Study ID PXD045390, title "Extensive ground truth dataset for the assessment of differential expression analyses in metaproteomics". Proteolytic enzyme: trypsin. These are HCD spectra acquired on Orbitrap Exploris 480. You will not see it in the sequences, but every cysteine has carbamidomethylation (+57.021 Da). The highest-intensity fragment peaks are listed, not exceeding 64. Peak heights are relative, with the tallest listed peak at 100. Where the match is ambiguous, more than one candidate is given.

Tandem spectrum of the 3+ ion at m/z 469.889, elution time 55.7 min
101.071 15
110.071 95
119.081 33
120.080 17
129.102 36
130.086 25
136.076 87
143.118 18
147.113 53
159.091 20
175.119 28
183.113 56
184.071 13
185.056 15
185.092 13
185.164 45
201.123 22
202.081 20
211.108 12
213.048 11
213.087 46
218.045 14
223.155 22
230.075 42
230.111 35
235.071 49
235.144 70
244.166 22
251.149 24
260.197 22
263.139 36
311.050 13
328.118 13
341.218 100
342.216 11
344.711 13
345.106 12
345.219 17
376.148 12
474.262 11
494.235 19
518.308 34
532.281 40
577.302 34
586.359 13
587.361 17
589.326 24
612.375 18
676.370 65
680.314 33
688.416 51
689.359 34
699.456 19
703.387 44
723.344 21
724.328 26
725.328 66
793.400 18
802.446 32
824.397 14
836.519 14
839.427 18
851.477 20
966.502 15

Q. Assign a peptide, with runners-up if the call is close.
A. NDDPDYPLHPPK - 99%

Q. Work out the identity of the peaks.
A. 110.07 -> immonium H, 129.10 -> y1-H2O+, 130.09 -> y1-NH3+, 136.08 -> immonium Y, 147.11 -> y1+, 202.08 -> a2+, 213.05 -> b2-NH3+, 230.08 -> b2+, 244.17 -> y2+, 341.22 -> y3+, 344.71 -> y6++, 345.11 -> b3+, 376.15 -> int PDY, 532.28 -> y9++, 688.42 -> y6+, 723.34 -> int PDYPLH, 851.48 -> y7+, 966.50 -> y8+

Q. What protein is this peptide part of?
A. Glutamine synthetase (RL0755, Q1MLA4, Rhizobium johnstonii), residues 176 to 187 (not unique: other genes encoding it, 10).

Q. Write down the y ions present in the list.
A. y1, y2, y3, y6, y7, y8 and y9.

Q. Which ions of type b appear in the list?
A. b2 and b3.

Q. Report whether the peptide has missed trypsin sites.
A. Count: 0.